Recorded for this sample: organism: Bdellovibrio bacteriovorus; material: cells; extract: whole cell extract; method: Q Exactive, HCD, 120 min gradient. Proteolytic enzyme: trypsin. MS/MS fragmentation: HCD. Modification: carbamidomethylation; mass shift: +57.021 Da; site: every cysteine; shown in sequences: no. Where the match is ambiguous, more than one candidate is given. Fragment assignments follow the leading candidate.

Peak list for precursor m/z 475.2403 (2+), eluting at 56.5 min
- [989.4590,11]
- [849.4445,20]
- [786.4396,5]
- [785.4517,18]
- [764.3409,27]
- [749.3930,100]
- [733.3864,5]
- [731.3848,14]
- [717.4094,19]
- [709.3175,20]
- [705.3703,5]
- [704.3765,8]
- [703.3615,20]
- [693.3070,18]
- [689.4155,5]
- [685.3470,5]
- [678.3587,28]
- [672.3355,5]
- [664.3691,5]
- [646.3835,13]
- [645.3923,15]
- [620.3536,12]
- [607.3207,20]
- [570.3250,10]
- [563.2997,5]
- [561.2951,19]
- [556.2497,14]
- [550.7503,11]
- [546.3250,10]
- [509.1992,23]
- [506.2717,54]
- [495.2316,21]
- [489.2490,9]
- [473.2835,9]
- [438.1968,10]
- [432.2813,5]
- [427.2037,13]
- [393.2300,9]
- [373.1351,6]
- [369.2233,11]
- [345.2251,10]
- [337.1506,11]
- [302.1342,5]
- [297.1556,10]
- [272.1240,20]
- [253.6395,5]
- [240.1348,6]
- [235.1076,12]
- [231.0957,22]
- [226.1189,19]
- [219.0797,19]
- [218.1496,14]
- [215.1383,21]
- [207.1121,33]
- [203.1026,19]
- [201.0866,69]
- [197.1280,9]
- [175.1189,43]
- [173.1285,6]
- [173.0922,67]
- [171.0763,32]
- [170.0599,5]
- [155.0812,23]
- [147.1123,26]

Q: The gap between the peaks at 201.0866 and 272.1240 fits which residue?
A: For a gap of 71.0374, the match is alanine (A), with residue mass 71.0371.

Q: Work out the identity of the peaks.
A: y1 at 175.1189 | y4 at 506.2717 | y4^2 at 253.6395 | y5 at 607.3207 | y6 at 678.3587 | y7 at 749.3930 | b2 at 201.0866 | b3 at 272.1240 | y4-NH3 at 489.2490 | y7-H2O at 731.3848 | a2 at 173.0922

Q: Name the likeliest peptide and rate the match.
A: AEAATPFSR - 99%
Likely co-fragmented peptide: SFTEAEIEPQAHEHDR, charge 4, m/z 474.72; its peaks: b2 at 235.1076 | y3 at 427.2037 | y4 at 556.2497 | y5 at 693.3070 | y6 at 764.3409 | y8 at 989.4590